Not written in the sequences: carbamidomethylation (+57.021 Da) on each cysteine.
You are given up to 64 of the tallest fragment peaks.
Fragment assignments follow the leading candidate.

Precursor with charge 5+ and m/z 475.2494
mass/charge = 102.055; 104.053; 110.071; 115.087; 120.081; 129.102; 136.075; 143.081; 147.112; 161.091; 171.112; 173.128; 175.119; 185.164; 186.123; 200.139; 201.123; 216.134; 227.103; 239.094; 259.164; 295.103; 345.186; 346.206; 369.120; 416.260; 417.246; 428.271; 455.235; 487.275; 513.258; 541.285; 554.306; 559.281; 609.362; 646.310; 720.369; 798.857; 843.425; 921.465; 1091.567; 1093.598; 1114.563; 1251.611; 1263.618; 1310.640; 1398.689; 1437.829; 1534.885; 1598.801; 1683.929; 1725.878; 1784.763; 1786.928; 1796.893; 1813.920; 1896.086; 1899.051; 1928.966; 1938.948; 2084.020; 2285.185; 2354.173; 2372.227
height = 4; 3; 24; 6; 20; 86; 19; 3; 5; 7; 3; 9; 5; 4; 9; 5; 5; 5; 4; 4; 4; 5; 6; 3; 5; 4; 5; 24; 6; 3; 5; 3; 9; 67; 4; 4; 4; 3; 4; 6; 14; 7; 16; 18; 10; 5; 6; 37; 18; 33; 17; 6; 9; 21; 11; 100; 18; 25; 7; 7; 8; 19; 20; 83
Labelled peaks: 110.071 -> imm. H, 120.081 -> imm. F, 136.075 -> imm. Y, 143.081 -> y2-18, 161.091 -> y2, 173.128 -> internal TV-28, 186.123 -> internal GK, 200.139 -> internal KA, 201.123 -> internal TV, 216.134 -> internal SK, 345.186 -> b3, 346.206 -> y4, 417.246 -> y5, 559.281 -> b5, 646.310 -> b6, 843.425 -> b8-18, 1114.563 -> y10, 1251.611 -> y11, 1398.689 -> y12, 1598.801 -> y14, 1796.893 -> y16-17, 1813.920 -> y16, 1928.966 -> y17, 1938.948 -> b16-17, 2084.020 -> b18, 2285.185 -> y20
Assignment: SRTVDSKSLFHYRQYSAGKAA (confident, 99%)
Theoretical neutral mass: 2371.2033 Da; Intensity explained: 46%; Bond coverage: 13 of 20; Organism: Mus musculus; Neutral mass: 2371.211 Da

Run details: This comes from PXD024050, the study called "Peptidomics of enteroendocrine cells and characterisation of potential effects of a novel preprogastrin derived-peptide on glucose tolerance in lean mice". The sample is from Mus musculus. The peptides were analyzed without enzymatic digestion. The data come from Q Exactive.